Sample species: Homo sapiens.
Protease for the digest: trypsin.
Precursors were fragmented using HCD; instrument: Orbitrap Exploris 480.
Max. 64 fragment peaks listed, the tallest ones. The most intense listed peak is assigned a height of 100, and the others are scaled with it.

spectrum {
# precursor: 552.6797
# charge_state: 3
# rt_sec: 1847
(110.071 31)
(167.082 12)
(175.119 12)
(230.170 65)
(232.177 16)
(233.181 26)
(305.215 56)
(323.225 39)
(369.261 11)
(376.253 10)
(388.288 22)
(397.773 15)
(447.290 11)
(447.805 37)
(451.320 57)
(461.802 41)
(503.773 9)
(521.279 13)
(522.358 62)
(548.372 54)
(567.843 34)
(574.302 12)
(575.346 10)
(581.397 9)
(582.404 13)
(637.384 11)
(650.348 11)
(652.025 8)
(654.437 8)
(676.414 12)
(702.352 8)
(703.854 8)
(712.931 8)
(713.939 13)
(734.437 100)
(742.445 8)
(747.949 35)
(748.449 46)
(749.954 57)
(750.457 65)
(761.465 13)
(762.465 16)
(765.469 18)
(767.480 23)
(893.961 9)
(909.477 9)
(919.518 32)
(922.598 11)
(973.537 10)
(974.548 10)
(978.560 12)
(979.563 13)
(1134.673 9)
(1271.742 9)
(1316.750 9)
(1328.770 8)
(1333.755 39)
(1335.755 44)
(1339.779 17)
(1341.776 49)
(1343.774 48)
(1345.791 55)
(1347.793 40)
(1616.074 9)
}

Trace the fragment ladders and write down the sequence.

Precursor: m/z 552.6797; charge: 3+; neutral mass: 1655.017 Da.

y series (read from the C-terminus; start 19.018, water plus a proton):
y1 451.320: +432.302 = K(+304.21)
y2 522.358: +71.038 = A
y3 637.384: +115.026 = D
y4 734.437: +97.053 = P
y6 919.518: +185.081 = perhaps A + N, or G + Q (order unknown)
Gap between the last y ion and the whole peptide (MH+): 736.51 = K(+304.21) with the terminal +304.21

Beginning at a proton (1.007), read the b ions from the N-terminus:
b(n) 922.598: +921.591 = a gap of unknown composition
b(n) 1134.673: +212.075 = perhaps D + P (order unknown)
Final b -> MH+ less water: 503.34 = perhaps A + K(+304.21) (order unknown)

From these steps alone: (tmtpro)-K(tmtpro){185.081}PDAK(tmtpro).

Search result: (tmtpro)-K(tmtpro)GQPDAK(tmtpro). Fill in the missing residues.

185.081: GQ, 185.080 by calculation
The whole peptide comes to 1655.019 Da, against 1655.017 measured.

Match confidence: very high
Fragment assignments: 305.22: intact tag, 369.26: b1²⁺, 397.77: b2²⁺, 451.32: y1, 461.80: b3²⁺, 522.36: y2, 567.84: b5²⁺, 637.38: y3, 734.44: y4, 919.52: y6, 922.60: b3, 1134.67: b5